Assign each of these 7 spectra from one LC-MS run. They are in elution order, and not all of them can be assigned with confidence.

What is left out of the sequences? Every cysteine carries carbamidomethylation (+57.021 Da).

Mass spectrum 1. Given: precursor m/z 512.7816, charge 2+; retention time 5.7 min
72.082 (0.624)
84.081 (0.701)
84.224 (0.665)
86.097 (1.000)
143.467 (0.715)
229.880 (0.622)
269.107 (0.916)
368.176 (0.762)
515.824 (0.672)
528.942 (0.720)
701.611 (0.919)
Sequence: unassigned

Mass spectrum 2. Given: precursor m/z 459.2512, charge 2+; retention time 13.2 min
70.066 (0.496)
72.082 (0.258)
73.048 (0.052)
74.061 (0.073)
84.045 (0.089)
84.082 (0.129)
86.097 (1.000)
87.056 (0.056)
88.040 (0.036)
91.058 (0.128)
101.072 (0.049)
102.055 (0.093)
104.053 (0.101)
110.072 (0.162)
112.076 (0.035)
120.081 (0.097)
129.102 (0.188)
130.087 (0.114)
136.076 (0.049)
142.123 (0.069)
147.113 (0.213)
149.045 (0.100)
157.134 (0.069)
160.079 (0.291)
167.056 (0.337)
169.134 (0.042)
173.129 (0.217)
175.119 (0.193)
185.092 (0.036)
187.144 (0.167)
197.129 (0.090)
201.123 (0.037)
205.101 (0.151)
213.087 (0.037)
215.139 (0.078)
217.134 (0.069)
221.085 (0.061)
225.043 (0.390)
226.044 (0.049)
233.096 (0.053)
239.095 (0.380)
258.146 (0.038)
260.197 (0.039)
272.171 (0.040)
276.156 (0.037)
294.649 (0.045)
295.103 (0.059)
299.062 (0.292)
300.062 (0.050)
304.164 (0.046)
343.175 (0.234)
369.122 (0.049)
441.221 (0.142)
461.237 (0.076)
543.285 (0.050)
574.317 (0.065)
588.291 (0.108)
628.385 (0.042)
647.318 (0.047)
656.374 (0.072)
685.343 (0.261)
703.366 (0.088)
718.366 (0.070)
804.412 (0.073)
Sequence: LTEIGQEK
Estimated confidence: 0.95
Annotated peaks:
70.066 (0.496) "n/a"
72.082 (0.258) "n/a"
73.048 (0.052) "n/a"
74.061 (0.073) "imm(T)"
84.045 (0.089) "imm(E-H2O)"
84.082 (0.129) "imm(K-NH3)"
86.097 (1.000) "imm(L/I)"
87.056 (0.056) "n/a"
88.040 (0.036) "n/a"
91.058 (0.128) "n/a"
101.072 (0.049) "imm(Q)"
102.055 (0.093) "imm(E)"
104.053 (0.101) "n/a"
110.072 (0.162) "n/a"
112.076 (0.035) "n/a"
120.081 (0.097) "n/a"
129.102 (0.188) "y1-H2O"
130.087 (0.114) "y1-NH3"
136.076 (0.049) "n/a"
142.123 (0.069) "n/a"
147.113 (0.213) "y1"
149.045 (0.100) "n/a"
157.134 (0.069) "n/a"
160.079 (0.291) "n/a"
167.056 (0.337) "n/a"
169.134 (0.042) "n/a"
173.129 (0.217) "n/a"
175.119 (0.193) "n/a"
185.092 (0.036) "n/a"
187.144 (0.167) "a2"
197.129 (0.090) "b2-H2O"
201.123 (0.037) "n/a"
205.101 (0.151) "n/a"
213.087 (0.037) "n/a"
215.139 (0.078) "b2"
217.134 (0.069) "n/a"
221.085 (0.061) "n/a"
225.043 (0.390) "n/a"
226.044 (0.049) "n/a"
233.096 (0.053) "n/a"
239.095 (0.380) "n/a"
258.146 (0.038) "y2-H2O"
260.197 (0.039) "n/a"
272.171 (0.040) "n/a"
276.156 (0.037) "y2"
294.649 (0.045) "n/a"
295.103 (0.059) "n/a"
299.062 (0.292) "n/a"
300.062 (0.050) "n/a"
304.164 (0.046) "n/a"
343.175 (0.234) "n/a"
369.122 (0.049) "n/a"
441.221 (0.142) "n/a"
461.237 (0.076) "y4"
543.285 (0.050) "n/a"
574.317 (0.065) "y5"
588.291 (0.108) "n/a"
628.385 (0.042) "n/a"
647.318 (0.047) "n/a"
656.374 (0.072) "n/a"
685.343 (0.261) "n/a"
703.366 (0.088) "y6"
718.366 (0.070) "n/a"
804.412 (0.073) "y7"

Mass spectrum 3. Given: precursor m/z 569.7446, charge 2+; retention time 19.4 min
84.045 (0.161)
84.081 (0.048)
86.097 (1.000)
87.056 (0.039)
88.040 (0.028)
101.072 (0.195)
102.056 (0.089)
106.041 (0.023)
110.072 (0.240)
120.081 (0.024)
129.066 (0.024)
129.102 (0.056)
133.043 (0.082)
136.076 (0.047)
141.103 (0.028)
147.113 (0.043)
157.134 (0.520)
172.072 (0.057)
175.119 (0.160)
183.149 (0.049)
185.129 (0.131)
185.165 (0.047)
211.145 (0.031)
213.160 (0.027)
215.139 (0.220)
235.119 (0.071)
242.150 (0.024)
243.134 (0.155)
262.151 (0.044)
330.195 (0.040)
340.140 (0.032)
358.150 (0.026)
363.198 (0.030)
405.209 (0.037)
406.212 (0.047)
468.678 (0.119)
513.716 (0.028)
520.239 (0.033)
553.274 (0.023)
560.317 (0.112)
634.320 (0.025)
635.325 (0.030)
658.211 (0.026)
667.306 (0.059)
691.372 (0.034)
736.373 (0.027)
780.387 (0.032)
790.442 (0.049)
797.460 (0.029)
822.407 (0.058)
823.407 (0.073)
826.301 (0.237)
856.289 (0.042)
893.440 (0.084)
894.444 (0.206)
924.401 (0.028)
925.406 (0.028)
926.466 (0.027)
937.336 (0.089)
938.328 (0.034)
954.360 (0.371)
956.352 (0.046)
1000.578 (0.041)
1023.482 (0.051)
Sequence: unidentified

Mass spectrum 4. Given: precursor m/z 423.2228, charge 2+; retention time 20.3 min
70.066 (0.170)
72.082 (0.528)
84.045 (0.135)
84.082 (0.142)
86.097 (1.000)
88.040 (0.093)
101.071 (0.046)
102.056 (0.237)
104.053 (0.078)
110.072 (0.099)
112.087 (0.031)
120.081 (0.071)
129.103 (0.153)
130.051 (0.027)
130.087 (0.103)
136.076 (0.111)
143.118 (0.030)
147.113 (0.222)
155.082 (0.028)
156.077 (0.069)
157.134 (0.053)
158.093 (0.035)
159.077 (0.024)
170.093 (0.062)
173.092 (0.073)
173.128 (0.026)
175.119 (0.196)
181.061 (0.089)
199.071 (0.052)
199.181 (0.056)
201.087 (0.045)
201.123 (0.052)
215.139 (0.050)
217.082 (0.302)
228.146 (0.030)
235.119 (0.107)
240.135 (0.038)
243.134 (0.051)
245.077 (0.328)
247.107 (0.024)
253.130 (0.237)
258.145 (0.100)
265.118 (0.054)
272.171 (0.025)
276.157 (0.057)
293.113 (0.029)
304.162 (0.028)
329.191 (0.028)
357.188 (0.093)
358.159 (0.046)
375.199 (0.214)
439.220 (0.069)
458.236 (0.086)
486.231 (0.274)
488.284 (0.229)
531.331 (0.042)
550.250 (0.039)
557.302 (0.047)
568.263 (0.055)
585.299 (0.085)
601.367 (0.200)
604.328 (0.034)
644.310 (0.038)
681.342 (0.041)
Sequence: DELIAER
Estimated confidence: 0.75
Annotated peaks:
70.066 (0.170) "n/a"
72.082 (0.528) "n/a"
84.045 (0.135) "imm(E-H2O)"
84.082 (0.142) "n/a"
86.097 (1.000) "imm(L/I)"
88.040 (0.093) "a1"
101.071 (0.046) "n/a"
102.056 (0.237) "imm(E)"
104.053 (0.078) "n/a"
110.072 (0.099) "n/a"
112.087 (0.031) "imm(R-NH3)"
120.081 (0.071) "n/a"
129.103 (0.153) "n/a"
130.051 (0.027) "n/a"
130.087 (0.103) "n/a"
136.076 (0.111) "n/a"
143.118 (0.030) "n/a"
147.113 (0.222) "n/a"
155.082 (0.028) "n/a"
156.077 (0.069) "n/a"
157.134 (0.053) "n/a"
158.093 (0.035) "y1-NH3"
159.077 (0.024) "n/a"
170.093 (0.062) "n/a"
173.092 (0.073) "n/a"
173.128 (0.026) "n/a"
175.119 (0.196) "y1"
181.061 (0.089) "n/a"
199.071 (0.052) "n/a"
199.181 (0.056) "n/a"
201.087 (0.045) "n/a"
201.123 (0.052) "n/a"
215.139 (0.050) "n/a"
217.082 (0.302) "a2"
228.146 (0.030) "n/a"
235.119 (0.107) "n/a"
240.135 (0.038) "n/a"
243.134 (0.051) "n/a"
245.077 (0.328) "b2"
247.107 (0.024) "n/a"
253.130 (0.237) "n/a"
258.145 (0.100) "n/a"
265.118 (0.054) "n/a"
272.171 (0.025) "n/a"
276.157 (0.057) "n/a"
293.113 (0.029) "n/a"
304.162 (0.028) "y2"
329.191 (0.028) "n/a"
357.188 (0.093) "y3-H2O"
358.159 (0.046) "b3"
375.199 (0.214) "y3"
439.220 (0.069) "n/a"
458.236 (0.086) "n/a"
486.231 (0.274) "n/a"
488.284 (0.229) "y4"
531.331 (0.042) "n/a"
550.250 (0.039) "n/a"
557.302 (0.047) "n/a"
568.263 (0.055) "n/a"
585.299 (0.085) "n/a"
601.367 (0.200) "y5"
604.328 (0.034) "n/a"
644.310 (0.038) "n/a"
681.342 (0.041) "n/a"
Looks chimeric with: RAEEVLEYEK, charge 3, m/z 422.55; its peaks: 147.113 (y1) | 228.146 (b2) | 276.157 (y2) | 439.220 (y3) | 486.231 (b4) | 568.263 (y4) | 585.299 (b5) | 681.342 (y5)

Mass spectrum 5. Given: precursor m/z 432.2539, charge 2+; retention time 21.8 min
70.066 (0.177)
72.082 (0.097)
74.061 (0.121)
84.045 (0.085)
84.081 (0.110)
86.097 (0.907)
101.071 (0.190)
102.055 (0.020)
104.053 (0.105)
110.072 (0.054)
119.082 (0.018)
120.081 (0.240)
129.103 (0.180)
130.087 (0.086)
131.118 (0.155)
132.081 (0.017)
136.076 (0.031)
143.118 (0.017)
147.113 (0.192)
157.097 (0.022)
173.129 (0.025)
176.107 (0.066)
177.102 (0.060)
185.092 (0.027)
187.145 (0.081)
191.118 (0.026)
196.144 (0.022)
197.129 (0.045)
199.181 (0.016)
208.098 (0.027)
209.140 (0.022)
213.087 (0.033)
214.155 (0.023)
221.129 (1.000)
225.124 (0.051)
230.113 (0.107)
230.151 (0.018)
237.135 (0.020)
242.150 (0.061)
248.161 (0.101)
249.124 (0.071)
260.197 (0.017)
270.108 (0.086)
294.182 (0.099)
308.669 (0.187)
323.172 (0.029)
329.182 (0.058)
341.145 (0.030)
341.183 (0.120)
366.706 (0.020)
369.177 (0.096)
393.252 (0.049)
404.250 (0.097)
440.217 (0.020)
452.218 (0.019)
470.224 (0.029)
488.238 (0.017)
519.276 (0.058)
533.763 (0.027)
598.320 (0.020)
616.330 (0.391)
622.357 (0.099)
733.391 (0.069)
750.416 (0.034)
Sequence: LQTQVFK
Estimated confidence: 0.70
Annotated peaks:
70.066 (0.177) "n/a"
72.082 (0.097) "imm(V)"
74.061 (0.121) "imm(T)"
84.045 (0.085) "imm(Q-NH3)"
84.081 (0.110) "imm(K-NH3)"
86.097 (0.907) "imm(L/I)"
101.071 (0.190) "imm(Q)"
102.055 (0.020) "n/a"
104.053 (0.105) "n/a"
110.072 (0.054) "n/a"
119.082 (0.018) "n/a"
120.081 (0.240) "imm(F)"
129.103 (0.180) "y1-H2O"
130.087 (0.086) "y1-NH3"
131.118 (0.155) "n/a"
132.081 (0.017) "n/a"
136.076 (0.031) "n/a"
143.118 (0.017) "n/a"
147.113 (0.192) "y1"
157.097 (0.022) "n/a"
173.129 (0.025) "n/a"
176.107 (0.066) "n/a"
177.102 (0.060) "n/a"
185.092 (0.027) "n/a"
187.145 (0.081) "n/a"
191.118 (0.026) "n/a"
196.144 (0.022) "n/a"
197.129 (0.045) "n/a"
199.181 (0.016) "n/a"
208.098 (0.027) "n/a"
209.140 (0.022) "n/a"
213.087 (0.033) "n/a"
214.155 (0.023) "a2"
221.129 (1.000) "n/a"
225.124 (0.051) "b2-NH3"
230.113 (0.107) "n/a"
230.151 (0.018) "n/a"
237.135 (0.020) "n/a"
242.150 (0.061) "b2"
248.161 (0.101) "n/a"
249.124 (0.071) "n/a"
260.197 (0.017) "n/a"
270.108 (0.086) "n/a"
294.182 (0.099) "y2"
308.669 (0.187) "n/a"
323.172 (0.029) "n/a"
329.182 (0.058) "TQV internal"
341.145 (0.030) "n/a"
341.183 (0.120) "n/a"
366.706 (0.020) "y6-H2O++"
369.177 (0.096) "n/a"
393.252 (0.049) "y3"
404.250 (0.097) "n/a"
440.217 (0.020) "n/a"
452.218 (0.019) "n/a"
470.224 (0.029) "n/a"
488.238 (0.017) "n/a"
519.276 (0.058) "n/a"
533.763 (0.027) "n/a"
598.320 (0.020) "n/a"
616.330 (0.391) "n/a"
622.357 (0.099) "y5"
733.391 (0.069) "y6-NH3"
750.416 (0.034) "y6"

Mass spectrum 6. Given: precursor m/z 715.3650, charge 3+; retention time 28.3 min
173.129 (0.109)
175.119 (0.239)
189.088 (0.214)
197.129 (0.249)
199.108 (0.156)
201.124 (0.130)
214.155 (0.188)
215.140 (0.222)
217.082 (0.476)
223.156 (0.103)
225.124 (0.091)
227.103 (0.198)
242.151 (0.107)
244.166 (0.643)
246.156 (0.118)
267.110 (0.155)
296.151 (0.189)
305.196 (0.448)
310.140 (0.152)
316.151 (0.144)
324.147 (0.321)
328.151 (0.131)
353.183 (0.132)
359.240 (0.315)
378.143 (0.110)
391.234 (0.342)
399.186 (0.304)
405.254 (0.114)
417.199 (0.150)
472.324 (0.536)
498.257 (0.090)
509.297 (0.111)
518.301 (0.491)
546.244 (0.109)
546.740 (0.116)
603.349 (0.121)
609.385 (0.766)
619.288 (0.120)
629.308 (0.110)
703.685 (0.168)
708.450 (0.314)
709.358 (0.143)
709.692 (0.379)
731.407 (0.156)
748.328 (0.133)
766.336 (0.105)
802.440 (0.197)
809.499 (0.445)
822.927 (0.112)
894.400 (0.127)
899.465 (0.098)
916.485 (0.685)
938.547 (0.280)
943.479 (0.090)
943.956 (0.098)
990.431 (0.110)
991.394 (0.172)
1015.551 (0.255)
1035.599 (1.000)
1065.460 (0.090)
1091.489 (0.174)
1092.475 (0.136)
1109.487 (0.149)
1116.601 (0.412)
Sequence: QIQEHEQNTPETVHLIAR via the M+1 peak
Estimated confidence: 0.90
Annotated peaks:
173.129 (0.109) "TV-CO internal"
175.119 (0.239) "y1"
189.088 (0.214) "n/a"
197.129 (0.249) "n/a"
199.108 (0.156) "TP internal"
201.124 (0.130) "TV internal"
214.155 (0.188) "a2"
215.140 (0.222) "n/a"
217.082 (0.476) "n/a"
223.156 (0.103) "n/a"
225.124 (0.091) "b2-NH3"
227.103 (0.198) "PE internal"
242.151 (0.107) "b2"
244.166 (0.643) "n/a"
246.156 (0.118) "y2"
267.110 (0.155) "EH internal"
296.151 (0.189) "n/a"
305.196 (0.448) "y5++"
310.140 (0.152) "TPE-H2O internal"
316.151 (0.144) "n/a"
324.147 (0.321) "n/a"
328.151 (0.131) "TPE internal"
353.183 (0.132) "b3-NH3"
359.240 (0.315) "y3"
378.143 (0.110) "n/a"
391.234 (0.342) "n/a"
399.186 (0.304) "n/a"
405.254 (0.114) "y7++"
417.199 (0.150) "n/a"
472.324 (0.536) "y4"
498.257 (0.090) "n/a"
509.297 (0.111) "y9-H2O++"
518.301 (0.491) "y9++"
546.244 (0.109) "b9-NH3++"
546.740 (0.116) "n/a"
603.349 (0.121) "n/a"
609.385 (0.766) "y5"
619.288 (0.120) "b5-NH3"
629.308 (0.110) "n/a"
703.685 (0.168) "n/a"
708.450 (0.314) "y6"
709.358 (0.143) "p-NH3+++"
709.692 (0.379) "p-NH3+++ iso1"
731.407 (0.156) "n/a"
748.328 (0.133) "b6-NH3"
766.336 (0.105) "n/a"
802.440 (0.197) "n/a"
809.499 (0.445) "y7"
822.927 (0.112) "y14++"
894.400 (0.127) "n/a"
899.465 (0.098) "n/a"
916.485 (0.685) "n/a"
938.547 (0.280) "y8"
943.479 (0.090) "n/a"
943.956 (0.098) "n/a"
990.431 (0.110) "b8-NH3"
991.394 (0.172) "n/a"
1015.551 (0.255) "n/a"
1035.599 (1.000) "y9"
1065.460 (0.090) "n/a"
1091.489 (0.174) "n/a"
1092.475 (0.136) "n/a"
1109.487 (0.149) "n/a"
1116.601 (0.412) "n/a"

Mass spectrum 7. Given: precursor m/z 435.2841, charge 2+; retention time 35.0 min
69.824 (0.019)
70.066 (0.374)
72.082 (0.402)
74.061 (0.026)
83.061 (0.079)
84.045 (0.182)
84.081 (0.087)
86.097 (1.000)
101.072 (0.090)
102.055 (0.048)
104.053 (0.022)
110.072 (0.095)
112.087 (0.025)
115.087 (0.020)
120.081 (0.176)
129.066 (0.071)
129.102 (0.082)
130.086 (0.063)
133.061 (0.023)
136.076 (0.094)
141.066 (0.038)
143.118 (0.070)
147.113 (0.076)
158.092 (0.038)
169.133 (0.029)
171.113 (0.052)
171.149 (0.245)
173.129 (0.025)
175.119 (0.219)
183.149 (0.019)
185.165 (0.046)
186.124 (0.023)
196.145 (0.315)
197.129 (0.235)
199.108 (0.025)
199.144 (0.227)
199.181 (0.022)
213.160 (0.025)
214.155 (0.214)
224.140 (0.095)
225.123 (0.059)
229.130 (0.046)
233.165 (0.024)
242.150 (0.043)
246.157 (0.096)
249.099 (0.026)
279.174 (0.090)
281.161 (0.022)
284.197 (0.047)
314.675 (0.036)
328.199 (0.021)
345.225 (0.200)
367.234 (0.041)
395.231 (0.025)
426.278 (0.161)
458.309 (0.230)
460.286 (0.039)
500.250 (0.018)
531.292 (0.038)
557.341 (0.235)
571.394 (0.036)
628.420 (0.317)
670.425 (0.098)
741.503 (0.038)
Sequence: QLGLIVAR
Estimated confidence: 0.99
Annotated peaks:
69.824 (0.019) "n/a"
70.066 (0.374) "n/a"
72.082 (0.402) "imm(V)"
74.061 (0.026) "n/a"
83.061 (0.079) "n/a"
84.045 (0.182) "imm(Q-NH3)"
84.081 (0.087) "n/a"
86.097 (1.000) "imm(L/I)"
101.072 (0.090) "a1"
102.055 (0.048) "n/a"
104.053 (0.022) "n/a"
110.072 (0.095) "n/a"
112.087 (0.025) "imm(R-NH3)"
115.087 (0.020) "n/a"
120.081 (0.176) "n/a"
129.066 (0.071) "n/a"
129.102 (0.082) "n/a"
130.086 (0.063) "n/a"
133.061 (0.023) "n/a"
136.076 (0.094) "n/a"
141.066 (0.038) "n/a"
143.118 (0.070) "LG-CO internal"
147.113 (0.076) "n/a"
158.092 (0.038) "y1-NH3"
169.133 (0.029) "n/a"
171.113 (0.052) "LG internal"
171.149 (0.245) "n/a"
173.129 (0.025) "n/a"
175.119 (0.219) "y1"
183.149 (0.019) "n/a"
185.165 (0.046) "IV-CO internal"
186.124 (0.023) "n/a"
196.145 (0.315) "n/a"
197.129 (0.235) "n/a"
199.108 (0.025) "n/a"
199.144 (0.227) "n/a"
199.181 (0.022) "n/a"
213.160 (0.025) "IV internal"
214.155 (0.214) "a2"
224.140 (0.095) "b2-H2O"
225.123 (0.059) "b2-NH3"
229.130 (0.046) "y2-NH3"
233.165 (0.024) "n/a"
242.150 (0.043) "b2"
246.157 (0.096) "y2"
249.099 (0.026) "n/a"
279.174 (0.090) "n/a"
281.161 (0.022) "b3-H2O"
284.197 (0.047) "LGL internal"
314.675 (0.036) "n/a"
328.199 (0.021) "y3-NH3"
345.225 (0.200) "y3"
367.234 (0.041) "n/a"
395.231 (0.025) "b4-NH3"
426.278 (0.161) "p-H2O++"
458.309 (0.230) "y4"
460.286 (0.039) "n/a"
500.250 (0.018) "n/a"
531.292 (0.038) "n/a"
557.341 (0.235) "n/a"
571.394 (0.036) "y5"
628.420 (0.317) "y6"
670.425 (0.098) "n/a"
741.503 (0.038) "y7"

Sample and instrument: Digestion was done with trypsin. Peptide fragmentation: HCD.